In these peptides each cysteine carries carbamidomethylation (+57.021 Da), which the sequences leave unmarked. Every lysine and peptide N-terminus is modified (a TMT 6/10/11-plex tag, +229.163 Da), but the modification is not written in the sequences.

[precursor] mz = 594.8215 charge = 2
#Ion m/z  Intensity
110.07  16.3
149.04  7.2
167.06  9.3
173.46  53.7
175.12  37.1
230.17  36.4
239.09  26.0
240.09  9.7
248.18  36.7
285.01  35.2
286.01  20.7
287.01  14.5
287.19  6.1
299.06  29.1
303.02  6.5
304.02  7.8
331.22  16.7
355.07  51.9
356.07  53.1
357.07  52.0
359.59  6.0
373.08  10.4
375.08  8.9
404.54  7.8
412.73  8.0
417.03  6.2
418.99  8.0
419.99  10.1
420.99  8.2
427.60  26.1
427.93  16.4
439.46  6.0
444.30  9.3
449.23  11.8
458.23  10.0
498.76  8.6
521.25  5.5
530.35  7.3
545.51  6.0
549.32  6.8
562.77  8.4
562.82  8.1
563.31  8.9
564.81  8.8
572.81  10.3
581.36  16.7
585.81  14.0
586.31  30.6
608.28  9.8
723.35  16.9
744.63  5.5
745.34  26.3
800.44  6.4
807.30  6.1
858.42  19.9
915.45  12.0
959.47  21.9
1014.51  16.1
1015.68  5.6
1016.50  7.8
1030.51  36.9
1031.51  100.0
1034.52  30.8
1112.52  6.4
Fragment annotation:
- 110.07: H immonium
- 175.12: y1
- 230.17: tag ion
- 331.22: b1
- 444.30: b2
- 449.23: b6-H2O²⁺
- 458.23: b6²⁺
- 498.76: b7-H2O²⁺
- 521.25: y4
- 581.36: b3
- 585.81: precursor-H2O²⁺
- 586.31: precursor-NH3²⁺
- 608.28: y5
- 745.34: y6
- 858.42: y7
- 915.45: b6
Peptide call: TLHSCSVR (99%)
Mods: only the fixed ones
Chemical formula: C46[13C]4H86N15[15N]O15S
Calculated monoisotopic mass: 1187.6284 Da
Precursor error: +0.1 ppm
Share of listed intensity explained: 24%
Cleavages seen: 6 of 7
Source protein: Coatomer subunit beta (COPB1, P53618)
Observed mass: 1187.628 Da
Residues whose order the peaks leave open: C5-S6

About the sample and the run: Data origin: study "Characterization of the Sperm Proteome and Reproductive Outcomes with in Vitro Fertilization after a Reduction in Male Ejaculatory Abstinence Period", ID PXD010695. The sample was taken from Homo sapiens. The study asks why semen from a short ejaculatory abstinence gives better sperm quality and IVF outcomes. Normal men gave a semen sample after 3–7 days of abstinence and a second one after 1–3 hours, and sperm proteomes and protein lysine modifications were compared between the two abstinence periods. The sample: material: sperm from semen; clinical group: normal. Digestion: trypsin. Spectra were recorded on Orbitrap Fusion using HCD fragmentation.